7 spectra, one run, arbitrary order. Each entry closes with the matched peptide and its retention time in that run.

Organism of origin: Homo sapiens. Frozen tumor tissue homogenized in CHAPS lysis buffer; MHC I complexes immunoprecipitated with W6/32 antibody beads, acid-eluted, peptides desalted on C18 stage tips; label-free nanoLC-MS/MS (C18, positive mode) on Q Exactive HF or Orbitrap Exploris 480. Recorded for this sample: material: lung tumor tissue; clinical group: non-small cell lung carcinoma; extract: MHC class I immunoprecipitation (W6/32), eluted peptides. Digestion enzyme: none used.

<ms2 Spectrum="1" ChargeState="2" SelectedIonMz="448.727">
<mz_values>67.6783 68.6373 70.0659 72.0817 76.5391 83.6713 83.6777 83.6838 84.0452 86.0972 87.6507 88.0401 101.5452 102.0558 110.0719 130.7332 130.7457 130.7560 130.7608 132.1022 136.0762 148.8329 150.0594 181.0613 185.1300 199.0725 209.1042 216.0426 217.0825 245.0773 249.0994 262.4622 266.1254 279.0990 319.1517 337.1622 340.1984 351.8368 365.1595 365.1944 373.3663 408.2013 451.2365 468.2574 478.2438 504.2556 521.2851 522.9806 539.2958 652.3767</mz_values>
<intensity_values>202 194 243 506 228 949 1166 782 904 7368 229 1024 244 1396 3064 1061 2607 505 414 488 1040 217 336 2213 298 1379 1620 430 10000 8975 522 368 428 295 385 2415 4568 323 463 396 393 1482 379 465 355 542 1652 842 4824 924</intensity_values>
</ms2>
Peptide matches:
- DEIAQHAL, secure, 99%
Identified fragments: 132.10 y1 | 340.20 y3 | 468.26 y4 | 539.30 y5 | 652.38 y6 | 245.08 b2 | 185.13 y2-H2O | 88.04 a1 | 217.08 a2 | 209.10 int(HA) | 266.13 int(QH) | 337.16 int(AQH) | 408.20 int(AQHA) | 84.05 Imm-E-H2O | 86.10 Imm-L/I | 102.06 Imm-E | 110.07 Imm-H
Retention time: 43.2 min

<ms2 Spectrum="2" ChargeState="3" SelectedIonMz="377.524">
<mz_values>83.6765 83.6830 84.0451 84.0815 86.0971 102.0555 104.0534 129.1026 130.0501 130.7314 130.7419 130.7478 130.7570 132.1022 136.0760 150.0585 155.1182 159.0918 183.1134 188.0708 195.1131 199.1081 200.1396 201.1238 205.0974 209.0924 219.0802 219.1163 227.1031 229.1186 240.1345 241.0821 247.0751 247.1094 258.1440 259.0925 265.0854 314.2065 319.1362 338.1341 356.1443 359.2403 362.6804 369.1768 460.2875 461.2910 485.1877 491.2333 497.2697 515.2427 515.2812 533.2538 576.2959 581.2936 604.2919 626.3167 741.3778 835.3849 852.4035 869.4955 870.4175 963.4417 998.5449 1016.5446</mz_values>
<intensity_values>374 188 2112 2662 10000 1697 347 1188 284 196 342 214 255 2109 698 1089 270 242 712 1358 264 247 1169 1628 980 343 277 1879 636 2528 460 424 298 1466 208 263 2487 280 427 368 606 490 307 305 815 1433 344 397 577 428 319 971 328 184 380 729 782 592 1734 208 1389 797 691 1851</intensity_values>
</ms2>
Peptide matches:
- KEKEPEEEL, secure, 99%
Identified fragments: 132.10 y1 | 258.14 b2 | 515.28 b4 | 741.38 b6 | 870.42 b7 | 240.13 b2-H2O | 497.27 b4-H2O | 362.68 b6-NH3(2+) | 852.40 b7-H2O | 491.23 b8-H2O(2+) | 338.13 int(EPE-H2O) | 356.14 int(EPE) | 485.19 int(EPEE) | 84.05 Imm-E-H2O | 84.08 Imm-K-NH3 | 86.10 Imm-L/I | 102.06 Imm-E
Retention time: 32.6 min

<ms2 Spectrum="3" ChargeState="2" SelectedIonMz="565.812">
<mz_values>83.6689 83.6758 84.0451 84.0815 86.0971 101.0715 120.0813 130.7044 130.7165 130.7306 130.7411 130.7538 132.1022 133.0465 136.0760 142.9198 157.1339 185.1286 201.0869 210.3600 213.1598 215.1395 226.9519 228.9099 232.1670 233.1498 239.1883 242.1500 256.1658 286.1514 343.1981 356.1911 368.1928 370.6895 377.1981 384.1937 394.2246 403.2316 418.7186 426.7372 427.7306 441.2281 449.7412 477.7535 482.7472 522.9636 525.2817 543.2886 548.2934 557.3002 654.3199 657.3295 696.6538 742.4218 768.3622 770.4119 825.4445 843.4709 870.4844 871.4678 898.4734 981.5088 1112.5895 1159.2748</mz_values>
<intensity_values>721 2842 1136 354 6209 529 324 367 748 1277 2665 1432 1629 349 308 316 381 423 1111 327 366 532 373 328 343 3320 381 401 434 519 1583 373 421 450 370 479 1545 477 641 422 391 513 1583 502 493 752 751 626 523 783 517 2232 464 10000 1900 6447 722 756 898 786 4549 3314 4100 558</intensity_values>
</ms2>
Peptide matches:
- REKENIQTL, secure, 99%
Identified fragments: 132.10 y1 | 233.15 y2 | 286.15 b2 | 543.29 b4 | 657.33 b5 | 770.41 b6 | 898.47 b7 | 449.74 b7(2+) | 215.14 y2-H2O | 343.20 y3-H2O | 525.28 b4-H2O | 377.20 b6-NH3(2+) | 441.23 b7-NH3(2+) | 981.51 b8-H2O | 742.42 a6 | 870.48 a7 | 557.30 precursor-NH3(2+) | 242.15 int(IQ) | 356.19 int(NIQ) | 84.05 Imm-E-H2O | 84.08 Imm-K-NH3 | 86.10 Imm-L/I | 101.07 Imm-Q
Retention time: 35.2 min

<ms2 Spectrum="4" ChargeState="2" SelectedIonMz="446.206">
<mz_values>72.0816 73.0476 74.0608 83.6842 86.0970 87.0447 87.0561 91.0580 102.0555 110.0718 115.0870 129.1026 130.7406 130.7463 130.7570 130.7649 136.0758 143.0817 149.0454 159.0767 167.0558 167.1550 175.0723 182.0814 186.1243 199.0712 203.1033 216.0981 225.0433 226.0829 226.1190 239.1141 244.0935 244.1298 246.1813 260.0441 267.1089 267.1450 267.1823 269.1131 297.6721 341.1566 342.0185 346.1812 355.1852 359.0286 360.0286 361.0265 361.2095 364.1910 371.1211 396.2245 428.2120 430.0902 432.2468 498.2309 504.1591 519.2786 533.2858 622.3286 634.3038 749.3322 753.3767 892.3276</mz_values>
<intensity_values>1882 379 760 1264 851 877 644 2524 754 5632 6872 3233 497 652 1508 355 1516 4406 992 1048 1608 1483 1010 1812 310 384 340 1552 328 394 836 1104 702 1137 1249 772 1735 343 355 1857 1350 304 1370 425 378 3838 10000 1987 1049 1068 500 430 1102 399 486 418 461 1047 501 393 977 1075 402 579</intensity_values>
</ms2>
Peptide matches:
- AADDSADKV, secure, 99%
Identified fragments: 246.18 y2 | 361.21 y3 | 432.25 y4 | 519.28 y5 | 634.30 y6 | 749.33 y7 | 143.08 b2 | 115.09 a2 | 72.08 Imm-V
Retention time: 16.7 min

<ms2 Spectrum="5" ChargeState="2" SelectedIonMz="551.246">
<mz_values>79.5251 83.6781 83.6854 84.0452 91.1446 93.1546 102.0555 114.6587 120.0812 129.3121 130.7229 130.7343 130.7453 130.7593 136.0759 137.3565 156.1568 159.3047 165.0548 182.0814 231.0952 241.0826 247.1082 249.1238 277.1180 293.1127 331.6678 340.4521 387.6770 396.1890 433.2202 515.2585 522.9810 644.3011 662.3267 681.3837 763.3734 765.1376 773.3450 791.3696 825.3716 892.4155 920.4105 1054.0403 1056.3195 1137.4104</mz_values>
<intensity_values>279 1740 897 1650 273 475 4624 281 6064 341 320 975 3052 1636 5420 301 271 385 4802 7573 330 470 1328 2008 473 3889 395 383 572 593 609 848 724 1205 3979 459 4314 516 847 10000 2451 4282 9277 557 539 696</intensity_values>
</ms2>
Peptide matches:
- FERTQEEY, secure, 99%
Identified fragments: 182.08 y1 | 825.37 y6 | 277.12 b2 | 433.22 b3 | 662.33 b5 | 331.67 b5(2+) | 791.37 b6 | 396.19 b6(2+) | 920.41 b7 | 293.11 y2-H2O | 387.68 b6-NH3(2+) | 249.12 a2 | 763.37 a6 | 892.42 a7 | 515.26 int(ERTQ) | 84.05 Imm-E-H2O | 102.06 Imm-E | 120.08 Imm-F | 136.08 Imm-Y
Retention time: 30.8 min

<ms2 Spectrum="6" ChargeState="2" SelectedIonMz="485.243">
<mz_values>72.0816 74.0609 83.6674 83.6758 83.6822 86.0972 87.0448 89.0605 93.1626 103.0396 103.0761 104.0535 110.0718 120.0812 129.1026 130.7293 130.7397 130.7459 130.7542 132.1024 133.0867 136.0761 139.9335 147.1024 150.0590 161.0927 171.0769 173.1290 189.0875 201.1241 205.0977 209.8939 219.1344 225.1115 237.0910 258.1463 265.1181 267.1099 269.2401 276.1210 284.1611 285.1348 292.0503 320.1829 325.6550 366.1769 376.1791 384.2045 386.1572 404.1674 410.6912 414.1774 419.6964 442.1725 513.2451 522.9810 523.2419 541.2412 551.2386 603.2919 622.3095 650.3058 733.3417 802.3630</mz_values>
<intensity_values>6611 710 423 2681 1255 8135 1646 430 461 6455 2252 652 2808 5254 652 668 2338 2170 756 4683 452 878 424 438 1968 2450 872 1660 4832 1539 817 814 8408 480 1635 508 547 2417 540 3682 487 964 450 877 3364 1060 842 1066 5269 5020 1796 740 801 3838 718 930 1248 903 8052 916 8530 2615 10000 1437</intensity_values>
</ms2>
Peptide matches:
- HEHFVTSL, secure, 99%
Identified fragments: 132.10 y1 | 219.13 y2 | 320.18 y3 | 267.11 b2 | 404.17 b3 | 551.24 b4 | 276.12 b4(2+) | 650.31 b5 | 325.66 b5(2+) | 376.18 b6(2+) | 419.70 b7(2+) | 201.12 y2-H2O | 386.16 b3-H2O | 733.34 b6-H2O | 410.69 b7-H2O(2+) | 523.24 a4 | 622.31 a5 | 161.09 int(TS-CO) | 171.08 int(TS-H2O) | 189.09 int(TS) | 285.13 int(HF) | 384.20 int(HFV) | 414.18 int(EHF) | 513.25 int(EHFV) | 72.08 Imm-V | 74.06 Imm-T | 86.10 Imm-L/I | 110.07 Imm-H | 120.08 Imm-F
Retention time: 52.6 min

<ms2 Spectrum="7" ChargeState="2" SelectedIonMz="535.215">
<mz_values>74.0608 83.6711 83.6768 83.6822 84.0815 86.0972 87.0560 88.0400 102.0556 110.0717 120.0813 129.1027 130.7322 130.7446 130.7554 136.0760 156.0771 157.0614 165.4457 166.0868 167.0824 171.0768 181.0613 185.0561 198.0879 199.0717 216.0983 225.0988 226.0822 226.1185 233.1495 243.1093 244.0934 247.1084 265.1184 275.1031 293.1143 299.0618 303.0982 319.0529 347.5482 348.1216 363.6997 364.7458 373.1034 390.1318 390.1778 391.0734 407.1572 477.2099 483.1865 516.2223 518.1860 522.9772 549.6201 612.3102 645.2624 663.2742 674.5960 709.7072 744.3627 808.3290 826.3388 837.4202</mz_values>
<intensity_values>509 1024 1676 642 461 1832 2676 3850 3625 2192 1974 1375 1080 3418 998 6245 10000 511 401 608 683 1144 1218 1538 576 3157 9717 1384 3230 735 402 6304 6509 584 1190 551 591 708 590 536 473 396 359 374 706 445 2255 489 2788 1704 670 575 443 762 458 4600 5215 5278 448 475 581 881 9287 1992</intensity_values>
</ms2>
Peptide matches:
- NEYEGSFSH, secure, 99%
Identified fragments: 156.08 y1 | 243.11 y2 | 390.18 y3 | 477.21 y4 | 663.27 y6 | 826.34 y7 | 244.09 b2 | 407.16 b3 | 225.10 y2-H2O | 516.22 y5-H2O | 645.26 y6-H2O | 808.33 y7-H2O | 226.08 b2-H2O | 390.13 b3-NH3 | 518.19 b4-H2O | 87.06 a1 | 216.10 a2 | 265.12 int(EY-CO) | 275.10 int(EY-H2O) | 293.11 int(EY) | 102.06 Imm-E | 110.07 Imm-H | 120.08 Imm-F | 136.08 Imm-Y
Retention time: 33.0 min